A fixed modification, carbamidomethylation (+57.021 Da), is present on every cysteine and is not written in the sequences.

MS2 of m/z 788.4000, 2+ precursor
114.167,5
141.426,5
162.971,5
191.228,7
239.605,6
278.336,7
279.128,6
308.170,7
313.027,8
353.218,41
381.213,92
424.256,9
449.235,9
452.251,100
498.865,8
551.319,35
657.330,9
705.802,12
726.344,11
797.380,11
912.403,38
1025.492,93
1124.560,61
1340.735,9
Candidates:
  [Gln->pyro-Glu]-QGVLAVIDAYNTSNK - good, 90%
Modified residues: cyclisation to pyroglutamate on the N-terminus
Chemical formula: C69H110N18O24
Theoretical neutral mass: 1574.7940 Da
Mass error: -5.4 ppm
Bonds covered: 7 of 14
Observed mass: 1574.785 Da
Residues the ladder does not order: Q1-L4, Y10-N11, T12-K15
Peak labels:
mz,ion
449.235,y4
726.344,y6
797.380,y7
912.403,y8
1025.492,y9
1124.560,y10
381.213,b4
452.251,b5
551.319,b6
353.218,a4
424.256,a5

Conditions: The material is from Homo sapiens. Protease used: trypsin. Fragmented using HCD.